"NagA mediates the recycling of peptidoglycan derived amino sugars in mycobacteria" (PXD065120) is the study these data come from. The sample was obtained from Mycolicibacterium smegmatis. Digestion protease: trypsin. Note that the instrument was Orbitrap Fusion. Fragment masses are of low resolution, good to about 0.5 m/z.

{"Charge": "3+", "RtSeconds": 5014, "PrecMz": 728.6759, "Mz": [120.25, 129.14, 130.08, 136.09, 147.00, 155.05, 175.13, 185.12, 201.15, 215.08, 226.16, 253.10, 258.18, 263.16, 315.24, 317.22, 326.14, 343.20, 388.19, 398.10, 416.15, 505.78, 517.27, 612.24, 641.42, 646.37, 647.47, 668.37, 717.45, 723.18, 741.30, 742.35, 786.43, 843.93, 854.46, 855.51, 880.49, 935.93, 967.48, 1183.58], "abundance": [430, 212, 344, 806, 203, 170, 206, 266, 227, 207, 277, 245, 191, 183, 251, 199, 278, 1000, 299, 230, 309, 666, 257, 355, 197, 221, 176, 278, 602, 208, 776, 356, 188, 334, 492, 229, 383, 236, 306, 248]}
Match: HDYPVEIFDTSYAEEAGIK
ID confidence: very strong, 99%
Runners-up: none
PTMs: none | Elemental formula: C99H142N22O34 | Theoretical neutral mass: 2183.0059 Da | Error: -0.0 ppm | Share of listed intensity explained: 58% | Bonds covered: 13 of 18 | Species: Mycolicibacterium smegmatis | Precursor neutral mass: 2183.006 Da
Marked peaks:
| m/z | ion |
|---|---|
| 120.25 | imm(F) |
| 129.14 | y1-H2O |
| 130.08 | y1-NH3 |
| 136.09 | imm(Y) |
| 147.00 | y1 |
| 253.10 | b2 |
| 317.22 | y3 |
| 388.19 | y4 or a3 |
| 398.10 | b3-H2O |
| 416.15 | b3 |
| 517.27 | y5 |
| 612.24 | b5 |
| 646.37 | y6 |
| 717.45 | y7 |
| 741.30 | b6 |
| 742.35 | b6 isotope |
| 854.46 | b7 |
| 855.51 | b7 isotope |
| 880.49 | y8 |
| 967.48 | y9 |
| 1183.58 | y11 |